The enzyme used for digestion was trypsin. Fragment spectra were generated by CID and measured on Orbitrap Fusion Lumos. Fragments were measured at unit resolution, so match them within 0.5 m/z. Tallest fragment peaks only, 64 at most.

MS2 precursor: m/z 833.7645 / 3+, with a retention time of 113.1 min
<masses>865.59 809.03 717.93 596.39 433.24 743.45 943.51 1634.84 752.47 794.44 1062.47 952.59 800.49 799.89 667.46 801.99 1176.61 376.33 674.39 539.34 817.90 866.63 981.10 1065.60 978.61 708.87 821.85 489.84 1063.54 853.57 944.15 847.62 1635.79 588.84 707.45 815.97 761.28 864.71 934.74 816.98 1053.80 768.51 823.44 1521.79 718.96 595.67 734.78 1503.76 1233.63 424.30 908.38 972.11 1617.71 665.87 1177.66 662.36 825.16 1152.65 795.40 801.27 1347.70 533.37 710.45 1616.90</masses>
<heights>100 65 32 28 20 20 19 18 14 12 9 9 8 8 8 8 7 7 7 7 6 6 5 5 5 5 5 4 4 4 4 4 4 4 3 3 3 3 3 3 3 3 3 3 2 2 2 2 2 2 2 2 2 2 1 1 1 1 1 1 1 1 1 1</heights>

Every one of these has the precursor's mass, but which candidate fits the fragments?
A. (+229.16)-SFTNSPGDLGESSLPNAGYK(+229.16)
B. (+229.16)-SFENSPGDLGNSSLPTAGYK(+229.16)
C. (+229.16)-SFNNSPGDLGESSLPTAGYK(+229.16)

Choice B ((+229.16)-SFENSPGDLGNSSLPTAGYK(+229.16)).

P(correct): 99%
Ions assigned:
376.33: y1
433.24: y6++
489.84: y7++
539.34: y2
596.39: y3
667.46: y4
674.39: b11++
707.45: b4
708.87: b12-H2O++
717.93: b12++
752.47: b13-H2O++
768.51: y5
794.44: b5
795.40: b5 iso1
809.03: b14-H2O++
817.90: b14++
847.62: y6-H2O
853.57: y15++
865.59: y6
943.51: b17-H2O++
952.59: b17++
978.61: y7
981.10: b18++
1062.47: b19++
1063.54: b8
1065.60: y8
1152.65: y9
1176.61: b9
1177.66: b9 iso1
1233.63: b10
1347.70: b11
1503.76: b13-H2O
1521.79: b13
1634.84: b14
1635.79: b14 iso1